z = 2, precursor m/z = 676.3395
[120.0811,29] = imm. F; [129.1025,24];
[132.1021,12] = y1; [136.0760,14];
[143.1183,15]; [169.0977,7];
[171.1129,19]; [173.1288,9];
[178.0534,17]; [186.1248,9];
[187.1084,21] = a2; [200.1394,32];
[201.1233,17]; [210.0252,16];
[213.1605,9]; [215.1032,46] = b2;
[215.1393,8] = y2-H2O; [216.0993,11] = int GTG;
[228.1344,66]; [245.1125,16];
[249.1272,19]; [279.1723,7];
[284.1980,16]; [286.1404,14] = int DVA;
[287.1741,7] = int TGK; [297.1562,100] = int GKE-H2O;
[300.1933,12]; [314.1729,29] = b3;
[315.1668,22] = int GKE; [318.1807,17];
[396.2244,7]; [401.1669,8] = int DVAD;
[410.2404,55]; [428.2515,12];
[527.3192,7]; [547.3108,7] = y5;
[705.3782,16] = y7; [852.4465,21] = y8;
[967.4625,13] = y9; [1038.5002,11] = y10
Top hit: VDVADFGTGKETL
Reliability: 99%
Next best: none close
Mods: none; Theoretical neutral mass: 1350.6667 Da; Error: -1.7 ppm; Measured neutral mass: 1350.664 Da; Residues the ladder does not order: V1-D2, G7-T8, G9-T12

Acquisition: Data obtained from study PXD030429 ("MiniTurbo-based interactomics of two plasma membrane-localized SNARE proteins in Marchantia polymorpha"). Sampled organism(s): Marchantia polymorpha. The study sets up miniTurbo-based proximity biotin labelling in the liverwort Marchantia polymorpha, using the plasma membrane SNARE proteins MpSYP12A and MpSYP13B as baits. Streptavidin pulldowns are compared with a Myc co-immunoprecipitation approach to identify candidate interactors of each SNARE. The proteins were cleaved with trypsin. Acquisition details: instrument Q Exactive, fragmentation HCD.